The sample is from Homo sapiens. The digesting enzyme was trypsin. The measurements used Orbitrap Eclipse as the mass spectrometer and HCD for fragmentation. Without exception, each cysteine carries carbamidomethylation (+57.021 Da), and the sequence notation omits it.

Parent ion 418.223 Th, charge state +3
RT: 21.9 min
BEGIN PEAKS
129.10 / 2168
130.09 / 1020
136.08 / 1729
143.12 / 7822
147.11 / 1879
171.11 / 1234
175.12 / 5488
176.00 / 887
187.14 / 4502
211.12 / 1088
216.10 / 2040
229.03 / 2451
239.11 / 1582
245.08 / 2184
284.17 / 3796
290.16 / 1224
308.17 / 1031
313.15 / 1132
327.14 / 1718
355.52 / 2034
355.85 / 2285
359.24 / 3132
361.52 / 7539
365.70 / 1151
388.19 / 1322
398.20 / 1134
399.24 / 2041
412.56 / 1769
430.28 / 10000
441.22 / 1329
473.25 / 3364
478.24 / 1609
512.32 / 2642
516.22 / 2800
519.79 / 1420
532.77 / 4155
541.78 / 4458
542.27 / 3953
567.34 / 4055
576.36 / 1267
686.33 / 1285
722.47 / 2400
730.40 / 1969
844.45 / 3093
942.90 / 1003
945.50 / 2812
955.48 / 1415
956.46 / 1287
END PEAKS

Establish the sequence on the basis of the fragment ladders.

From precursor m/z 418.223 and charge 3+, the neutral mass comes to 1251.647 Da.

y series (read from the C-terminus; start 19.018, water plus a proton):
y1 175.12: +156.10 = R
y3 359.24: +184.12 = a gap (could be A + L/I, in either order)
y4 430.28: +71.04 = A
y5 567.34: +137.06 = H
y6 730.40: +163.06 = Y
y7 844.45: +114.05 = N
y8 945.50: +101.05 = T
The last y ion falls 307.15 short of MH+, which corresponds to an unassigned stretch

b ladder, read from the N-terminal end, beginning with a proton (1.007):
b2 171.11: +170.10 = a gap (could be A + V, or G + L/I, in either order)
b3 308.17: +137.06 = H
b ion 686.33: +378.16 = an unassigned stretch

Putting the steps together: <gap 170.10>HTNYHA<gap 184.12>R. This is not a full sequence.

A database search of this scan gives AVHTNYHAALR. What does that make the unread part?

The gap of 170.10 is AV, calculated 170.106.
The gap of 184.12 is AL, calculated 184.121.
Total: 1251.647 Da calculated, 1251.647 Da from the precursor.

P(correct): 0.99
Marked peaks: [(430.28, "y4"), (143.12, "a2"), (361.52, "y9^3"), (175.12, "y1"), (541.78, "y9^2"), (532.77, "y9-18^2"), (567.34, "y5"), (284.17, "y5^2"), (473.25, "y8^2"), (359.24, "y3"), (844.45, "y7"), (945.50, "y8"), (516.22, "int HTNY"), (216.10, "int TN"), (730.40, "y6"), (136.08, "Y immonium"), (239.11, "int HT"), (686.33, "b6"), (171.11, "b2"), (290.16, "b3-18"), (365.70, "y6^2"), (211.12, "int HT-28"), (308.17, "b3")]